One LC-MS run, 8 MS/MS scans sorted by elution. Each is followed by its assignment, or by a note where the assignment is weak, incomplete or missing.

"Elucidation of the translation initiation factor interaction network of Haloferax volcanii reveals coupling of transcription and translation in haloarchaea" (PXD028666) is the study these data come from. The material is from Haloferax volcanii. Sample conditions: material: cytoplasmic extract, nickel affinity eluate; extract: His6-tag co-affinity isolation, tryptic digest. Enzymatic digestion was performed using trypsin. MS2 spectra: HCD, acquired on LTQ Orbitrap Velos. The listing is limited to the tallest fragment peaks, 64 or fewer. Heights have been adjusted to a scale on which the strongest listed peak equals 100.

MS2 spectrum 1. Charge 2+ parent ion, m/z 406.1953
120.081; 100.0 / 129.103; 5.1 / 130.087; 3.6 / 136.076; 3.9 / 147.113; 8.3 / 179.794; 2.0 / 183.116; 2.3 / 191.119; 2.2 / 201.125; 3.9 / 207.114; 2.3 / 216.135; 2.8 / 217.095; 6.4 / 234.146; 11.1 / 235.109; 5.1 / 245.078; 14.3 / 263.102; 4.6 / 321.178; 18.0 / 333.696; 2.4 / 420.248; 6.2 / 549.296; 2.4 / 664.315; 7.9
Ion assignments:
147.113,y1 +K
234.146,y2 +S
321.178,y3 +S
420.248,y4 +V
664.315,y6 +DE
263.102,b2 +FD
129.103,y1-H2O
130.087,y1-NH3
216.135,y2-H2O
235.109,a2
245.078,int DE
120.081,imm(F)
Candidate sequences:
* FDEVSSK, probability 98%
PTMs: none; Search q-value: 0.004; Neutral mass: 810.376 Da

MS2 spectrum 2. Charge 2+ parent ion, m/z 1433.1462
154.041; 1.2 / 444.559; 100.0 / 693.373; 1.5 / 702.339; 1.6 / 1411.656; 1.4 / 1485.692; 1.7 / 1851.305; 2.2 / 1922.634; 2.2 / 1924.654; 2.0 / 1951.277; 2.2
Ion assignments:
1485.692,y14
Candidate sequences:
* [Acetyl]-ATQERPDDPRGDRQADSNADPSGDPR, probability 60%
Neutral mass: 2864.278 Da

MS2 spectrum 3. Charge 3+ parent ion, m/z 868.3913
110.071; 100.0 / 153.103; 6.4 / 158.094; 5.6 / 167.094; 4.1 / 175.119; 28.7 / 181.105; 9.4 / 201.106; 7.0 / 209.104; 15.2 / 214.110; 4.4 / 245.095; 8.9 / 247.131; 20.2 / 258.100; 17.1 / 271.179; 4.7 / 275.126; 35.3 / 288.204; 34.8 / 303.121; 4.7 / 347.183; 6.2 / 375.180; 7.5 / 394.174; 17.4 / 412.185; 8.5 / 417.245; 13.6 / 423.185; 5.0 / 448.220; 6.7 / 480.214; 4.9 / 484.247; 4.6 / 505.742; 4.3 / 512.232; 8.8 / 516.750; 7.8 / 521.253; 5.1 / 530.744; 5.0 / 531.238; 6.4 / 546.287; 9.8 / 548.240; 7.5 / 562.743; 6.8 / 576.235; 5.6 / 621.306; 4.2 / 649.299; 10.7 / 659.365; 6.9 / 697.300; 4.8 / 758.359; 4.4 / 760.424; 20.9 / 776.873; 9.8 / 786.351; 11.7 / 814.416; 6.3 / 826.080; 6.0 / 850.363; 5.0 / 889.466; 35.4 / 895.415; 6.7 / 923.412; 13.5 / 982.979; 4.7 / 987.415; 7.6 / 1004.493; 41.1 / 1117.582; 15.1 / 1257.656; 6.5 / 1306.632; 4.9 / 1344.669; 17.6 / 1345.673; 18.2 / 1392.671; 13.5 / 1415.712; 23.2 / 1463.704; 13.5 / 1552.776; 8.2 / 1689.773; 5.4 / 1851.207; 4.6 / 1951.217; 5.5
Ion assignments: no assignments
Candidate sequences: unidentified
Neutral mass: 2602.152 Da

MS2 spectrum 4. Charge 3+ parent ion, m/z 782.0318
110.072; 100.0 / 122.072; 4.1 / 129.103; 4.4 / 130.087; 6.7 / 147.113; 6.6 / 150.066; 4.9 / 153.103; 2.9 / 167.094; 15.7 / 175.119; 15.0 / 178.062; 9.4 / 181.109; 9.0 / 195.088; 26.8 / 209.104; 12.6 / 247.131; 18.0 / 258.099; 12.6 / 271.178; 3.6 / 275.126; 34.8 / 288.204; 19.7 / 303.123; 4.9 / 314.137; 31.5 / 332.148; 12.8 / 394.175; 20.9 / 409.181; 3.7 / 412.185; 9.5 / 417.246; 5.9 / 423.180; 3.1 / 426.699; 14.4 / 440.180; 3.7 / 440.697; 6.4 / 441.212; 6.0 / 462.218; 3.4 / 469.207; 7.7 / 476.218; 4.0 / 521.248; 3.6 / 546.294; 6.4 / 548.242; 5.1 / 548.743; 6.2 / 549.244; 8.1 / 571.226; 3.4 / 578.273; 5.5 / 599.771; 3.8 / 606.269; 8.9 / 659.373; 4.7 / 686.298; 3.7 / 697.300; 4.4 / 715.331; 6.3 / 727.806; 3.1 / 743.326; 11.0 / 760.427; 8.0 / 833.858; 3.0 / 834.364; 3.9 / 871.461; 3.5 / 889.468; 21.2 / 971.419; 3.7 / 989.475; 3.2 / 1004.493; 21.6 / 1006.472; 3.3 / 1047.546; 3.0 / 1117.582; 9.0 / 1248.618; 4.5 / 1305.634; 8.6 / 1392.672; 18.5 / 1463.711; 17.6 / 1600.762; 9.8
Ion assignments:
147.113,y1 +K
167.094,y3++ +DA
549.244,y5 +ES
275.126,y5++
1006.472,b17++
129.103,y1-H2O
130.087,y1-NH3
462.218,y8-NH3++
Candidate sequences:
* AFDLADGSERWRYDLESDAK, probability 50%
Neutral mass: 2343.074 Da

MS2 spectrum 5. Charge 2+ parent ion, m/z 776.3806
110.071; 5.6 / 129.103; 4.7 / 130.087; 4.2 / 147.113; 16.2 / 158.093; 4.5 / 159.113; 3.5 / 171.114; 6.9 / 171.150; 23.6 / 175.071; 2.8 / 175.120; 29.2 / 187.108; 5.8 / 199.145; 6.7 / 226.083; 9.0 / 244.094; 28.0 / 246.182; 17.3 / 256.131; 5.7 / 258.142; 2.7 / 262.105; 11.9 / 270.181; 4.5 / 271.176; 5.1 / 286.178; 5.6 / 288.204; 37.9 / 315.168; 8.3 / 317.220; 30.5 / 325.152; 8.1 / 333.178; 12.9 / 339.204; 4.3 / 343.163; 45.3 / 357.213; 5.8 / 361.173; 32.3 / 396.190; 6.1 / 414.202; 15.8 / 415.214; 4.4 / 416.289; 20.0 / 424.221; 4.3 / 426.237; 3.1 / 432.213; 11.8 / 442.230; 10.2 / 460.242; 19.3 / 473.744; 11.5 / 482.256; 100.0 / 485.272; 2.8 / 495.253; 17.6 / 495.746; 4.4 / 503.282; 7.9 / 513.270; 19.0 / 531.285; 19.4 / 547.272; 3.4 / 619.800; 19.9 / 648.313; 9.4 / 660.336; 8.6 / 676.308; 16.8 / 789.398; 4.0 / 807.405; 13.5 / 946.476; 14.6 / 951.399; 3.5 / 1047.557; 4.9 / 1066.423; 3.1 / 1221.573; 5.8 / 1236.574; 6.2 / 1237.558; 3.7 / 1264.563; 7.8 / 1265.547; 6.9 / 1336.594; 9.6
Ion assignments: no assignments
Candidate sequences: unidentified
Neutral mass: 1550.747 Da

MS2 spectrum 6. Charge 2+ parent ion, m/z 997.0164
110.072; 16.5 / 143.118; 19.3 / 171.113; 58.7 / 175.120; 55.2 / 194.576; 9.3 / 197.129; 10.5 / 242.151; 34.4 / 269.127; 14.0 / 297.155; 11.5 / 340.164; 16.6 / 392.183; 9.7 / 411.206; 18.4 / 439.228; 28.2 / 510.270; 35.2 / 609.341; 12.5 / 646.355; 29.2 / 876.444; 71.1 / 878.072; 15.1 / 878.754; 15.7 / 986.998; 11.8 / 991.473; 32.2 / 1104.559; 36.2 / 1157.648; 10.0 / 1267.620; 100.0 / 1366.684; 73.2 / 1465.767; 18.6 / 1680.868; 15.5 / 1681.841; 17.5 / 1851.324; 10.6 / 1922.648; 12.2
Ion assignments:
175.120,y1 +R
646.355,y6
876.444,y8 +TE
991.473,y9 +D
1104.559,y10 +I
1267.620,y11 +Y
1366.684,y12 +V
1465.767,y13 +V
171.113,b2 +VA
242.151,b3 +A
510.270,b7-H2O
609.341,b8-H2O
143.118,a2
392.183,int YID
Candidate sequences:
* VAAAGGTVVYIDTEGLSVDR, probability 99%
PTMs: none; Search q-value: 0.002; Neutral mass: 1992.018 Da

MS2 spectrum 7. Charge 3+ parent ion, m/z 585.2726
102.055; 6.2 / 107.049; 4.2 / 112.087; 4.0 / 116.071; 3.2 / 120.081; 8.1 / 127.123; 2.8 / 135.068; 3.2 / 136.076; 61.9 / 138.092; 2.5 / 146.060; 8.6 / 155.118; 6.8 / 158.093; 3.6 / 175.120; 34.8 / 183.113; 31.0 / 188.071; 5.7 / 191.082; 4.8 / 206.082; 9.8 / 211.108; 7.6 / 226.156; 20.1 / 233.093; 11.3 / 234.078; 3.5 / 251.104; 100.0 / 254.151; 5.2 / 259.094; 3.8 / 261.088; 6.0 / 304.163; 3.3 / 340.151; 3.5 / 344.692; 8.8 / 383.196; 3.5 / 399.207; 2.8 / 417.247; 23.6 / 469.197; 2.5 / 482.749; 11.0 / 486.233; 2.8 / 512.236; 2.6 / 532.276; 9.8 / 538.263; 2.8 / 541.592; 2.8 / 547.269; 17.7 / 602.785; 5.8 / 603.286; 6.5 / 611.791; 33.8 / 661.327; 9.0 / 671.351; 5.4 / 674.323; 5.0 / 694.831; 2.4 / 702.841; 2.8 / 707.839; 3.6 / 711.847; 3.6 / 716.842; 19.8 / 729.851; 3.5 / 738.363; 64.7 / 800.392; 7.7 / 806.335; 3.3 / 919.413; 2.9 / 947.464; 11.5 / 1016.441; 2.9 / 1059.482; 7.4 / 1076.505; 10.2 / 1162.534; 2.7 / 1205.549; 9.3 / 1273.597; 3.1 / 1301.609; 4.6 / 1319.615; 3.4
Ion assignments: no assignments
Candidate sequences: unknown
Neutral mass: 1752.796 Da

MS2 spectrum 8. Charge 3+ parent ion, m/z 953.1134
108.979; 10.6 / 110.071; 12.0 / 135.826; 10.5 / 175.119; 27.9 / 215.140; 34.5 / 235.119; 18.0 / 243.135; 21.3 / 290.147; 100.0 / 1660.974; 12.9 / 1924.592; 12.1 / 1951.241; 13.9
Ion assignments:
175.119,y1 +R
290.147,b3 +FAA
215.140,int LT
243.135,int EL
110.071,imm(H)
Candidate sequences:
* FAADETVARAREVHELTYEESYDR, probability 40%
Neutral mass: 2856.318 Da